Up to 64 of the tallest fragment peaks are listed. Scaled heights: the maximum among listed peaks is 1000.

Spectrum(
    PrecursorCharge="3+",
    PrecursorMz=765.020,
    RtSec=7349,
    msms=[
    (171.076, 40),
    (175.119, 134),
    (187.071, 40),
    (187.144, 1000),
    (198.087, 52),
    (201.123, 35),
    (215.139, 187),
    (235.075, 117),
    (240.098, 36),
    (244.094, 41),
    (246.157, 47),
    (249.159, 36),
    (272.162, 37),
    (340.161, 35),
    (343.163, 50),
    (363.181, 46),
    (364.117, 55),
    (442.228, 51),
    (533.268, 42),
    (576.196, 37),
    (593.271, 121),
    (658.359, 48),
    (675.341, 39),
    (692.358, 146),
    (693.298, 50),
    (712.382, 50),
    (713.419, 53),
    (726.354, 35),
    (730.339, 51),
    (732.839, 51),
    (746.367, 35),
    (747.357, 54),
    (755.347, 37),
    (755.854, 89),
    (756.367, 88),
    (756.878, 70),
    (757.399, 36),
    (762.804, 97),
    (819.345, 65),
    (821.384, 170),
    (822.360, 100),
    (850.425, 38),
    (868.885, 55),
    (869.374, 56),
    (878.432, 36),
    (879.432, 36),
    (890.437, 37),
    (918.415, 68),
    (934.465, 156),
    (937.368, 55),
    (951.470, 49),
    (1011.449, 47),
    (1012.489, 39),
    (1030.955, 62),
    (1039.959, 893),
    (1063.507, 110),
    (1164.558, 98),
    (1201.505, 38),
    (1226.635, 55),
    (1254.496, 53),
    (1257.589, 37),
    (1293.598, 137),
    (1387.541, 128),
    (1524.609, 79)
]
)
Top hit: TIGGEVVLHGETYDEC[Carbamidomethyl]SAEAR
Reliability: 99%
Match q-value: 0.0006 | Measured neutral mass: 2292.038 Da
Peak labels: 175.119 [y1], 187.071 [internal-GE], 187.144 [a2], 215.139 [b2], 244.094 [internal-GGE], 246.157 [y2], 272.162 [b3], 343.163 [internal-GGEV], 533.268 [y5], 693.298 [y6], 762.804 [y13(2+)], 819.345 [y14(2+)], 868.885 [y15(2+)], 918.415 [y16(2+)], 937.368 [y8], 1011.449 [y18(2+)], 1030.955 [y19-18(2+)], 1039.959 [y19(2+)], 1387.541 [y12], 1524.609 [y13]

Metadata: The sample: organism: Synechococcus; treatment: cyanophage infection. Digestion protease: trypsin. Acquired on Q Exactive with HCD.